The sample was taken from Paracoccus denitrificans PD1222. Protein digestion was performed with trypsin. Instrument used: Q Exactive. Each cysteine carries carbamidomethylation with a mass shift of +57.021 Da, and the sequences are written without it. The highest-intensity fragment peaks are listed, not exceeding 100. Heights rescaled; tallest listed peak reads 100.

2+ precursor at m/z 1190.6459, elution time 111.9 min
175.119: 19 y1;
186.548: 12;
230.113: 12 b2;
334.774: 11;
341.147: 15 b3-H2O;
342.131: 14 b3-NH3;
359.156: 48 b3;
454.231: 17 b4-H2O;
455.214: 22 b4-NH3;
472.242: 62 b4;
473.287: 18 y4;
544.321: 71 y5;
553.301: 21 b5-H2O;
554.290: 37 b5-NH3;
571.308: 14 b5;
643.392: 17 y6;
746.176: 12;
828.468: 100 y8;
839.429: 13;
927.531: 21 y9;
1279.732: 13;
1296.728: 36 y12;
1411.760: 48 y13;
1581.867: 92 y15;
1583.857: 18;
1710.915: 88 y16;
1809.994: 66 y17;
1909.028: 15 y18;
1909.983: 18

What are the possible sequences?
QTEIVVEGIDQQLVGQVAANIR, 0.99

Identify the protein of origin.
Large ribosomal subunit protein uL6 (rplF, A1B042), residues 128 to 149.

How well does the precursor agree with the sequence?
The error is +0.6 ppm, given a calculated m/z of 1190.6452.

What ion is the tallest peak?
At m/z 828.468 the ion is y8, which denotes the last 8 residues (GQVAANIR), charge 1+.

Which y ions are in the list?
y1, y4, y5, y6, y8, y9, y12, y13, y15, y16, y17 and y18.